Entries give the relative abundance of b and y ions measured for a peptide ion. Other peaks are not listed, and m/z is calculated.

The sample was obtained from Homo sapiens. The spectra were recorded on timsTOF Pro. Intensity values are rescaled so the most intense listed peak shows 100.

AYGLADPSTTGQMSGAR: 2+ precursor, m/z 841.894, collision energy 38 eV
peak 292.129 100 (b3),
peak 390.210 72 (y4),
peak 405.213 85 (b4),
peak 476.250 19 (b5),
peak 521.250 8 (y5),
peak 591.277 70 (b6),
peak 706.330 91 (y7),
peak 775.362 18 (b8),
peak 807.378 28 (y8),
peak 876.410 76 (b9),
peak 908.425 23 (y9),
peak 995.457 51 (y10),
peak 1092.510 64 (y11),
peak 1207.537 9 (y12),
peak 1278.574 31 (y13)

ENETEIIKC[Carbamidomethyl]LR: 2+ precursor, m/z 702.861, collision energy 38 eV
peak 474.183 80 (b4),
peak 576.329 100 (y4),
peak 603.226 68 (b5),
peak 689.413 58 (y5),
peak 716.310 92 (b6),
peak 802.497 52 (y6)

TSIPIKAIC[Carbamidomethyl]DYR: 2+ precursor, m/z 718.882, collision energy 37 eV
peak 302.171 100 (b3),
peak 399.224 81 (b4),
peak 925.456 25 (y7),
peak 1038.540 71 (y8),
peak 1135.593 100 (y9)

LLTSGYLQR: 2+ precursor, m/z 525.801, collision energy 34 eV
peak 416.262 42 (y3),
peak 636.346 48 (y5),
peak 723.378 100 (y6),
peak 824.426 36 (y7),
peak 937.510 52 (y8)

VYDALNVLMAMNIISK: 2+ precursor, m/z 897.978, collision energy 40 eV
peak 378.166 37 (b3),
peak 449.203 51 (b4),
peak 460.313 20 (y4),
peak 562.287 61 (b5),
peak 574.356 40 (y5),
peak 676.330 55 (b6),
peak 705.396 100 (y6),
peak 775.398 7 (b7),
peak 776.433 43 (y7),
peak 888.483 51 (b8),
peak 907.474 56 (y8),
peak 1020.558 24 (y9),
peak 1119.626 38 (y10),
peak 1221.601 23 (b11),
peak 1233.669 60 (y11),
peak 1417.791 26 (y13)

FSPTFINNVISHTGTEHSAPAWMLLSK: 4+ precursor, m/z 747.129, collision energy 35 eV
peak 347.229 67 (y3),
peak 473.265 86 (y8^2),
peak 591.353 70 (y5),
peak 693.361 70 (b6),
peak 883.438 86 (y16^2),
peak 926.954 65 (y17^2),
peak 945.523 76 (y8),
peak 983.496 100 (y18^2),
peak 1016.560 56 (y9),
peak 1090.052 35 (y20^2),
peak 1103.592 30 (y10),
peak 1147.073 53 (y21^2)

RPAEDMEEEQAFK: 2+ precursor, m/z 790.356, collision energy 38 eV
peak 294.181 47 (y2),
peak 454.241 90 (b4),
peak 569.268 100 (b5),
peak 751.362 8 (y6),
peak 829.351 21 (b7),
peak 958.393 60 (b8),
peak 1087.436 42 (b9),
peak 1126.472 48 (y9),
peak 1215.495 46 (b10),
peak 1433.600 54 (b12)

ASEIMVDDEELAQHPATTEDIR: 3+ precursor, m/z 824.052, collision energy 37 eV
peak 288.119 91 (b3),
peak 401.203 67 (b4),
peak 520.262 62 (y9^2),
peak 532.244 94 (b5),
peak 584.291 76 (y10^2),
peak 619.810 69 (y11^2),
peak 631.312 40 (b6),
peak 740.873 44 (y13^2),
peak 805.394 57 (y14^2),
peak 902.458 82 (y8),
peak 920.421 63 (y16^2),
peak 969.941 23 (b18^2),
peak 969.956 100 (y17^2),
peak 1035.476 47 (y18^2),
peak 1119.451 31 (b10),
peak 1232.535 36 (b11)

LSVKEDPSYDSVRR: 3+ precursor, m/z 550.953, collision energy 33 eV
peak 490.251 100 (y8^2),
peak 517.320 40 (y4),
peak 612.286 94 (y10^2),
peak 672.356 50 (b6),
peak 676.334 75 (y11^2),
peak 725.868 46 (y12^2),
peak 769.384 84 (y13^2),
peak 769.409 66 (b7),
peak 882.443 47 (y7)

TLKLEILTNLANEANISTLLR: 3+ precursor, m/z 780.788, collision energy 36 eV
peak 456.318 64 (b4),
peak 502.335 58 (y4),
peak 513.813 73 (b9^2),
peak 570.355 64 (b10^2),
peak 585.361 13 (b5),
peak 589.367 72 (y5),
peak 605.874 52 (b11^2),
peak 698.445 100 (b6),
peak 702.451 42 (y6),
peak 727.417 68 (b13^2),
peak 811.529 58 (b7),
peak 816.494 26 (y7),
peak 819.957 65 (b15^2),
peak 876.499 50 (b16^2),
peak 887.531 50 (y8),
peak 912.576 34 (b8),
peak 1016.573 48 (y9),
peak 1026.619 40 (b9),
peak 1130.616 37 (y10),
peak 1201.654 47 (y11),
peak 1453.826 38 (b13)

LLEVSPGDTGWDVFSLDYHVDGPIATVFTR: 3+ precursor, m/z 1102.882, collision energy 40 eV
peak 356.218 72 (b3),
peak 455.286 43 (b4),
peak 542.318 100 (b5),
peak 639.371 59 (b6),
peak 696.393 44 (b7),
peak 904.525 49 (y8),
peak 1076.573 46 (y10),
peak 1307.129 51 (b24^2),
peak 1334.638 69 (y24^2),
peak 1383.164 58 (y25^2),
peak 1426.680 18 (y26^2)

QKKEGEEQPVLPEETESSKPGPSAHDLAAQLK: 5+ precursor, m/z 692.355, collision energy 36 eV
peak 415.206 81 (b7^2),
peak 448.253 70 (y8^2),
peak 479.235 100 (b8^2),
peak 682.364 54 (b12^2),
peak 760.415 58 (y15^2),
peak 803.931 32 (y16^2),
peak 811.407 27 (b14^2),
peak 829.405 27 (b7),
peak 868.452 82 (y17^2),
peak 895.500 59 (y8),
peak 918.976 29 (y18^2),
peak 957.464 50 (b8),
peak 983.497 32 (y19^2),
peak 1096.545 48 (y21^2),
peak 1150.621 36 (y11),
peak 1266.669 26 (b11),
peak 1304.696 33 (y13)